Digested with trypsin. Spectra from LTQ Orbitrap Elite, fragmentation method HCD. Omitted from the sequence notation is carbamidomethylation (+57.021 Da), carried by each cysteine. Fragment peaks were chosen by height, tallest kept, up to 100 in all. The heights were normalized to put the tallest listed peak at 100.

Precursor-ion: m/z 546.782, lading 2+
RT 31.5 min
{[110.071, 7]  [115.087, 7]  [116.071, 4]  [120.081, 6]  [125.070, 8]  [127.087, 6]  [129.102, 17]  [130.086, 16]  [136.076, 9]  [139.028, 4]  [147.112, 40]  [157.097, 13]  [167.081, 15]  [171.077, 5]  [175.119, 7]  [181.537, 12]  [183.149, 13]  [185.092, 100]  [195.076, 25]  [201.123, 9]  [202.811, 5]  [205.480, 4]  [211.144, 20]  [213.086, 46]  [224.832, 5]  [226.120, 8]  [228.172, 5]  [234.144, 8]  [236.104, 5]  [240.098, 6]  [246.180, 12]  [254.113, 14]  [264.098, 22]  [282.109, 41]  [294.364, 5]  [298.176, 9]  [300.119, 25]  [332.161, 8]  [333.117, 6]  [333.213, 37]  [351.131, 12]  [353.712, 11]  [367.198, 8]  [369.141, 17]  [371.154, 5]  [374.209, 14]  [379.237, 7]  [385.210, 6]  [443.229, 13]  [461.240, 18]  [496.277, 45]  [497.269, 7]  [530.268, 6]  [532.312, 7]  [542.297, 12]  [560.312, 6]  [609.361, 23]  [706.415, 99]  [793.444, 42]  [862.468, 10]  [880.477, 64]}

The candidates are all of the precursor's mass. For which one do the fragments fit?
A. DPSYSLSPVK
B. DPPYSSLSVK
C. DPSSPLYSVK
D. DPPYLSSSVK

The answer is C, DPSSPLYSVK. How many b and y ions match? 6 for A, 5 for B, 11 for C and 5 for D.

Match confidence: very strong, 99%
Peak annotations:
185.092,a2
706.415,y6
880.477,y8
213.086,b2
496.277,y4
793.444,y7
282.109,b3-18
147.112,y1
333.213,y3
300.119,b3
195.076,b2-18
609.361,y5
211.144,int PL
461.240,int SPLY
129.102,y1-18
369.141,b4-18
130.086,y1-17
374.209,int PLY
183.149,int PL-28
246.180,y2
353.712,y6(2+)
862.468,y8-18
136.076,immonium Y
298.176,int SPL
385.210,int SSPL
228.172,y2-18